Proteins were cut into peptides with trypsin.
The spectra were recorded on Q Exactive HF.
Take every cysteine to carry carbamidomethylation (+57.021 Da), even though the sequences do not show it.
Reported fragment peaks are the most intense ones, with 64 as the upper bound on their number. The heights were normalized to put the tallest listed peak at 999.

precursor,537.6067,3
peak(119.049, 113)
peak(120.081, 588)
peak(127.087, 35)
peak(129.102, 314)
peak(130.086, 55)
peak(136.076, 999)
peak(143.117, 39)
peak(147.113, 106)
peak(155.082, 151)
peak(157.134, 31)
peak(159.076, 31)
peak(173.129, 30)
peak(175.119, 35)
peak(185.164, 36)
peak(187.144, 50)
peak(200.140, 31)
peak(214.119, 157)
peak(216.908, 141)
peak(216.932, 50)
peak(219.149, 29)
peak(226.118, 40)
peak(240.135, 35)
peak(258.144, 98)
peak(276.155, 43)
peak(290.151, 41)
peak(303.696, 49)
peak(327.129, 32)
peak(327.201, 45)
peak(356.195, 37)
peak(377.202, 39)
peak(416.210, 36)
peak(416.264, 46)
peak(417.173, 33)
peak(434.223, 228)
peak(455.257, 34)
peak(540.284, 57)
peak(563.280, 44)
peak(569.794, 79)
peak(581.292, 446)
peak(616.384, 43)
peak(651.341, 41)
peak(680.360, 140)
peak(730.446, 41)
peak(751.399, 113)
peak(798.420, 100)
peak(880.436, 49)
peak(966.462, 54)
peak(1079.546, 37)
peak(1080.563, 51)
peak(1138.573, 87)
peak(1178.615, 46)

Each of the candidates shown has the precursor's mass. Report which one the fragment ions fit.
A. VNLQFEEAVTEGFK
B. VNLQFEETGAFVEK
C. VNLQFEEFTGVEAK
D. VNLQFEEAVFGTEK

VNLQFEEAVFGTEK, option D. Ion types: b and y; matched: 8 for A, 7 for B, 6 for C and 11 for D.

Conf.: very strong
Peaks accounted for:
imm(F): 120.08
y5: 581.29
y1-H2O: 129.10
y4: 434.22
b2: 214.12
y6: 680.36
y7: 751.40
y1: 147.11
y2-H2O: 258.14
y1-NH3: 130.09
y8: 880.44
b3: 327.20
y5-H2O: 563.28
y2: 276.16
y3: 377.20
int. NLQ: 356.20
y4-H2O: 416.21
b4: 455.26
int. GT: 159.08